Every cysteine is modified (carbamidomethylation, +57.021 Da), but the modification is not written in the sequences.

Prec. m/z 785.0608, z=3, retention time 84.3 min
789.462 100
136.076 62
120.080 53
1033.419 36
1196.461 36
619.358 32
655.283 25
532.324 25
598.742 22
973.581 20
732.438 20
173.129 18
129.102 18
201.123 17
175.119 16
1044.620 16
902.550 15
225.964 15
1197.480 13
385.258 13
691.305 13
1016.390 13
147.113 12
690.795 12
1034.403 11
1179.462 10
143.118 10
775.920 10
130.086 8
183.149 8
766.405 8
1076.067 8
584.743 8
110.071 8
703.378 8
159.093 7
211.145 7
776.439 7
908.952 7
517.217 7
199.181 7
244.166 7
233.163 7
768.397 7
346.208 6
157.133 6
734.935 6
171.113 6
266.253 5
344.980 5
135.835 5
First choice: MVNQENMDAYLAALGISFPLR (prob. 99%)
PTMs: none
Chemical formula: C104H165N27O31S2
Mass error: -0.0 ppm
Share of listed intensity explained: 64%
Bonds covered: 11 of 20
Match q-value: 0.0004
Precursor neutral mass: 2352.161 Da
Explained peaks: 175.119 is y1 | 385.258 is y3 | 532.324 is y4 | 619.358 is y5 | 732.438 is y6 | 789.462 is y7 | 902.550 is y8 | 973.581 is y9 | 1044.620 is y10 | 1033.419 is b9 | 1196.461 is b10 | 1016.390 is b9-NH3 | 143.118 is internal LG-CO | 171.113 is internal LG | 173.129 is internal IS-CO | 183.149 is internal PL-CO | 201.123 is internal IS | 211.145 is internal PL | 120.080 is immonium F | 136.076 is immonium Y

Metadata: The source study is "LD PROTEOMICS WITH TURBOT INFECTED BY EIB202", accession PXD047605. The analysed material came from Scophthalmus maximus. Conditions of this sample: material: liver lipid droplets; time: 48 hours post-injection; treatment: PBS injection (control). Digestion of the proteins employed trypsin. MS instrument: Q Exactive HF | fragmentation: HCD.